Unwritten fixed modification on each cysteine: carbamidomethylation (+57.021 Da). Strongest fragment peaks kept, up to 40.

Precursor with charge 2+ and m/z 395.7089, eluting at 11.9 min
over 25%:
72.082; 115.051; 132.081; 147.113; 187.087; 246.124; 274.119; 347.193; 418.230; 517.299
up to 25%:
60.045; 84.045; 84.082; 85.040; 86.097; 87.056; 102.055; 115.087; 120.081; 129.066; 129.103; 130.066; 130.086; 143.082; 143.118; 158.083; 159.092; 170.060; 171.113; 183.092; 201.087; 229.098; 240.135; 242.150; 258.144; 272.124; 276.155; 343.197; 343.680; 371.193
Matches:
1) SWVAAEK (prob. 99%)
Calculated monoisotopic mass: 789.4021 Da; Mass error: +1.4 ppm; Intensity explained: 72%; Cleavages seen: 5 of 6; Observed mass: 789.403 Da
Annotated peaks: 60.045 = a1+ | 72.082 = immonium V | 84.045 = immonium E-H2O | 84.082 = immonium K-NH3 | 102.055 = immonium E | 115.087 = internal AA-CO | 129.103 = y1-H2O+ | 130.086 = y1-NH3+ | 143.082 = internal AA | 143.118 = internal VA-CO | 147.113 = y1+ | 159.092 = immonium W | 171.113 = internal VA | 201.087 = internal AE | 242.150 = internal VAA | 246.124 = a2+ | 258.144 = y2-H2O+ | 272.124 = internal AAE | 274.119 = b2+ | 276.155 = y2+ | 343.680 = y6-NH3++ | 347.193 = y3+ | 371.193 = internal VAAE | 418.230 = y4+ | 517.299 = y5+

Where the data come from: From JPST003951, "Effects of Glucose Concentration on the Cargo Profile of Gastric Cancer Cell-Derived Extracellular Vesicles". The sample derives from Mus musculus. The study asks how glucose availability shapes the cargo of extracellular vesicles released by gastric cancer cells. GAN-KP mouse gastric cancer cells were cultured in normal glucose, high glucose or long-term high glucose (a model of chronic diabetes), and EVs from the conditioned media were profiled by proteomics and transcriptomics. The sample: strain: GAN-KP gastric cancer cells; material: extracellular vesicles from conditioned medium. Enzyme used for proteolysis: trypsin. These spectra were measured on Q Exactive.